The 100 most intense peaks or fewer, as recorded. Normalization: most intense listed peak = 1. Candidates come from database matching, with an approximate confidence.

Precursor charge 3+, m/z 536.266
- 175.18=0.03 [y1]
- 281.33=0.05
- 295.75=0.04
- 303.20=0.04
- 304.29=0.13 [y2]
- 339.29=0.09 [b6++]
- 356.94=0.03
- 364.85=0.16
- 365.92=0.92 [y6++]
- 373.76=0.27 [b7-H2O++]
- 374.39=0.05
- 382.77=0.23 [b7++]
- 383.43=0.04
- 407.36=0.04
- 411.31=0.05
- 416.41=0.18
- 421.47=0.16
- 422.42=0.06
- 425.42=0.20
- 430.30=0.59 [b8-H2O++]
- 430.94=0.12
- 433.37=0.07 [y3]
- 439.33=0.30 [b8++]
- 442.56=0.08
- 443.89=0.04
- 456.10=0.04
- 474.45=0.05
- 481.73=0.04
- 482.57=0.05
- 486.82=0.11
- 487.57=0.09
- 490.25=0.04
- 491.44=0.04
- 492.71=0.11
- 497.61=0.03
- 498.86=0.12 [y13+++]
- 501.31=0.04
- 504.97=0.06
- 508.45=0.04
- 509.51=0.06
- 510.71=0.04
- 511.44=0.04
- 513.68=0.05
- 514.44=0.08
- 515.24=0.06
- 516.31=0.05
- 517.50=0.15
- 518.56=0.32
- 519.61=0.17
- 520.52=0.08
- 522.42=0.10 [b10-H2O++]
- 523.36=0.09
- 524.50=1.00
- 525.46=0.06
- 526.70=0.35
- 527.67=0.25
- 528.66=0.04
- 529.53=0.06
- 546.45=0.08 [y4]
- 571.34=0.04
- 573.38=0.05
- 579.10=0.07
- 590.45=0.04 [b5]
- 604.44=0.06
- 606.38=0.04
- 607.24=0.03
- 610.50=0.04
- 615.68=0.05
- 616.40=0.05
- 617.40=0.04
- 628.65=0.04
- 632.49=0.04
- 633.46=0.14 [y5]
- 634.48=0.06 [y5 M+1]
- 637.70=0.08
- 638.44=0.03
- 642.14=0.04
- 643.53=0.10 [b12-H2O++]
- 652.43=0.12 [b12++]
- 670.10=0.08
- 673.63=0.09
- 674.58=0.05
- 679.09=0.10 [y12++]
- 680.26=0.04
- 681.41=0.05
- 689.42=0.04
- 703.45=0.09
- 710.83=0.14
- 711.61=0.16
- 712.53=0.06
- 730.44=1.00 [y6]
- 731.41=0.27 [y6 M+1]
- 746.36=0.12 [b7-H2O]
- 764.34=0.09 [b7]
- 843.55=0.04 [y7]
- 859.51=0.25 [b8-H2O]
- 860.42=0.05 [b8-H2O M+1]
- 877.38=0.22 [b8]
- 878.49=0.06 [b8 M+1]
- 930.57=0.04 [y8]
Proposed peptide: (+42.01)-AHTTHSSLPSIEER [0.99]
Chemical formula: C67H107N21O25
Calculated mass: 1605.7747 Da
Explained intensity: 47%
Cleavages seen: 11 of 13
Measured neutral mass: 1605.776 Da

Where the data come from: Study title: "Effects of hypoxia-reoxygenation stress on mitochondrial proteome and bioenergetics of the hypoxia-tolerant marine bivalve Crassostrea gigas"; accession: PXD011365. The biological source of the sample is Magallana gigas. Experimental condition: material: gill mitochondria. Digestion was done with trypsin. The peptide ions were fragmented by CID. Expect fragment mass errors of up to 0.5 m/z.